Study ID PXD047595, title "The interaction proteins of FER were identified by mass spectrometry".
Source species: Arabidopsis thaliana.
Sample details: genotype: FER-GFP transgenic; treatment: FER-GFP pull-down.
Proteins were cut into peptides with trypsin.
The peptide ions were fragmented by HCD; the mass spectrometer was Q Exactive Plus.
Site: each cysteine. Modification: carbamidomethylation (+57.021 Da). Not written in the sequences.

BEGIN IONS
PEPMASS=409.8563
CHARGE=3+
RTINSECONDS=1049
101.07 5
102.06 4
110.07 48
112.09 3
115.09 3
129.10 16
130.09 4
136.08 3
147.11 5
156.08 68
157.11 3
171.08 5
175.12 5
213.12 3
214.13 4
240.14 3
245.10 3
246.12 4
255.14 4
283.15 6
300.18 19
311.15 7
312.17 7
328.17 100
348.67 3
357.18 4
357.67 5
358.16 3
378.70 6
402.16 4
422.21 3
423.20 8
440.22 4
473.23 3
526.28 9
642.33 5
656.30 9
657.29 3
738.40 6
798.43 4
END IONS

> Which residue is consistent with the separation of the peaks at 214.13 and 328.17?
The gap comes to 114.04. The residue that fits is asparagine (N), residue mass 114.04.

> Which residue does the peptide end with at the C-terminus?
Histidine (H).

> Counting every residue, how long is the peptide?
11 residues.

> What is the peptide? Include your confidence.
RGNPM[+15.9949]SEQGVH
Est. probability: 99%

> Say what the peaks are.
m/z 101.07: immonium Q
m/z 102.06: immonium E
m/z 110.07: immonium H
m/z 112.09: immonium R-NH3
m/z 156.08: y1
m/z 213.12: b4 2+
m/z 214.13: b2
m/z 245.10: internal-PM[+15.9949]
m/z 255.14: y2
m/z 300.18: a3
m/z 311.15: b3-NH3
m/z 312.17: y3
m/z 328.17: b3
m/z 402.16: internal-SEQG
m/z 422.21: y4-H2O
m/z 423.20: y4-NH3
m/z 440.22: y4
m/z 656.30: y6

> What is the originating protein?
Receptor-like protein kinase FERONIA (FER, Q9SCZ4), residues 566 to 576; number of other genes with the same peptide: 4.

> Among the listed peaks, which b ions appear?
b2, b3 and b4.

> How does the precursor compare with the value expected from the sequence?
The m/z calculates to 409.8560, so the error is +0.7 ppm.